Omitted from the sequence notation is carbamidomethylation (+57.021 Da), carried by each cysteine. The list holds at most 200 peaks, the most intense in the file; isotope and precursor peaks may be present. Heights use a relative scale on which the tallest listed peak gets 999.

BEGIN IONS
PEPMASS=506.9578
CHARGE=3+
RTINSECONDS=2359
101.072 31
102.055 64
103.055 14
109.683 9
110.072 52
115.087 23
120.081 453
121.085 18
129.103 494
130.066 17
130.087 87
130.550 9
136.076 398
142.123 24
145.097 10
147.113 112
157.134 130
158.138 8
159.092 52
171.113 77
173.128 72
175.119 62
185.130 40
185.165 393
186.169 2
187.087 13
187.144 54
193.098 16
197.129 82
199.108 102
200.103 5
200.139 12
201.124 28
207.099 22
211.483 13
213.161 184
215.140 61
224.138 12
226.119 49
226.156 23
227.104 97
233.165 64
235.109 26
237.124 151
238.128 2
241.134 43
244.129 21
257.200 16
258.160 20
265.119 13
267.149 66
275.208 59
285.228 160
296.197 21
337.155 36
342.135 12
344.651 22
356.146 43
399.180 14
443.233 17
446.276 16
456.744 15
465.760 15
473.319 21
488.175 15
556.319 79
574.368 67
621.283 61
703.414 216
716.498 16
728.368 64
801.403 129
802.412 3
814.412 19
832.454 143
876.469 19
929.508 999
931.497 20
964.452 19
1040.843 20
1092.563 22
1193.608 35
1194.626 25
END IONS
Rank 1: IVITYPEETAVRK - confident
Elemental formula: C69H115N17O21 | Error: +4.1 ppm | Explained intensity: 63% | Bonds covered: 9 of 12 | From protein: DEAD/DEAH box helicase (FUT82_12490, A0AAE6M970) | Protein positions: 241-253 | Residues the ladder does not order: I1-V2, A10-R12
Fragment assignments: y1 at 147.11; y4 at 473.32; y5 at 574.37; y6 at 703.41; y7 at 832.45; y8 at 929.51; y9 at 1092.56; y10 at 1193.61; b2 at 213.16; y1-18 at 129.10; y1-17 at 130.09; y8-17^2 at 456.74; a2 at 185.17; int(AV) at 171.11; int(IT-28) at 187.14; int(IT-18) at 197.13; int(PE-28) at 199.11; int(IT) at 215.14; int(PE) at 227.10; int(TY-28) at 237.12; int(TY) at 265.12; int(PEE) at 356.15; E immonium at 102.06; Y immonium at 136.08; a2+i at 186.17; int(TY-28)+i at 238.13

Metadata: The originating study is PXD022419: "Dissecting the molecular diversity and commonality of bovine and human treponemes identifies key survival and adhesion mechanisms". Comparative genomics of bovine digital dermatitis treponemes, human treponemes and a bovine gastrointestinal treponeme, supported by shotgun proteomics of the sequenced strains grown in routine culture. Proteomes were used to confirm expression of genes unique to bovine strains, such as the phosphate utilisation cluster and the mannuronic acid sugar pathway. Sample conditions: material: cell pellet. Enzyme: trypsin. For these measurements the instrument was Q Exactive.